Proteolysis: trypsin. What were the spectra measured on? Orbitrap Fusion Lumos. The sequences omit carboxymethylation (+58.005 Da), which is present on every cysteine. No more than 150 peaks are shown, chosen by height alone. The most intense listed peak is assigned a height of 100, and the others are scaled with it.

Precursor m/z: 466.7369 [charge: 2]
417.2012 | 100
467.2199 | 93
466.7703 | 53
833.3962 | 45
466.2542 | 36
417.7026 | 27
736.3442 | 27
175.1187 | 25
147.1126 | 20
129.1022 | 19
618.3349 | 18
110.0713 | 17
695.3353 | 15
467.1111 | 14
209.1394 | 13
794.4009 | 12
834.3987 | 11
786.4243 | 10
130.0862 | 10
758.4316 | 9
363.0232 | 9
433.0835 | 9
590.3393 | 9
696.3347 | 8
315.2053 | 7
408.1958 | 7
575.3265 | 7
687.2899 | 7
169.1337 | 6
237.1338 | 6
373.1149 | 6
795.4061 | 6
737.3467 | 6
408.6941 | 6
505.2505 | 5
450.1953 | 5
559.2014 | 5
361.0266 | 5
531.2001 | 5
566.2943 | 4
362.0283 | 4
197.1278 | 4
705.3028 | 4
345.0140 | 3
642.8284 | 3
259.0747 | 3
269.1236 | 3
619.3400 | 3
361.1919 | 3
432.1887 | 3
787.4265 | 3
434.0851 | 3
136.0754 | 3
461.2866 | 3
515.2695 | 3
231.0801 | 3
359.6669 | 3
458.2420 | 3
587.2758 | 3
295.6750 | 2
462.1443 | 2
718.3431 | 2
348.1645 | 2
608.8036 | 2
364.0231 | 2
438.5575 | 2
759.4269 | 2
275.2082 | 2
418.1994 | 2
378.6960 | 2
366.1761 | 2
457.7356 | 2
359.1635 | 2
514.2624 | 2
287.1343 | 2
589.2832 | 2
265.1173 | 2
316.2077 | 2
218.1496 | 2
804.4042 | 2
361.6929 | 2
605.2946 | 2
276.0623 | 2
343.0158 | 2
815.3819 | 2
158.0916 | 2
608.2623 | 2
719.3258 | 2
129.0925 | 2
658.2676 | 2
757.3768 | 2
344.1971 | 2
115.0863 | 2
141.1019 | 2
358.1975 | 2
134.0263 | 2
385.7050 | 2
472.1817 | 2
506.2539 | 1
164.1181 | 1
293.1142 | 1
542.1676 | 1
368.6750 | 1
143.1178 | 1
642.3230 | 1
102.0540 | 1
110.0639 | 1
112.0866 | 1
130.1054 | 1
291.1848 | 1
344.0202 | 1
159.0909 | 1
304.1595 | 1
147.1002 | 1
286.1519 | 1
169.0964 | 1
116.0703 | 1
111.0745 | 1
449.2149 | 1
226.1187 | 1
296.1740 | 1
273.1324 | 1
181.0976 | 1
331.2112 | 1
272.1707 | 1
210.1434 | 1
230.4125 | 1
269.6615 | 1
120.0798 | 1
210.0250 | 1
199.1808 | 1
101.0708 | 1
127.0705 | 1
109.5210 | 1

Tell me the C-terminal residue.
Lysine [K].

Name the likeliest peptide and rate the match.
VPCNWKK (99%)

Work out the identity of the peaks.
129.1022 → y1-H2O
130.0862 → y1-NH3
130.1054 → y1-H2O+i
147.1126 → y1
159.0909 → imm(W)
169.1337 → a2
197.1278 → b2
231.0801 → internal PC-CO
259.0747 → internal PC
275.2082 → y2
276.0623 → internal CN
368.6750 → y5^2
373.1149 → internal PCN
417.2012 → y6^2
417.7026 → y6^2+i
457.7356 → precursor-H2O^2
461.2866 → y3
462.1443 → internal CNW
472.1817 → b4
575.3265 → y4
658.2676 → b5
687.2899 → internal PCNWK
736.3442 → y5
737.3467 → y5+i
833.3962 → y6
834.3987 → y6+i

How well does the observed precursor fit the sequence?
Calc. m/z 466.7366, error +0.7 ppm.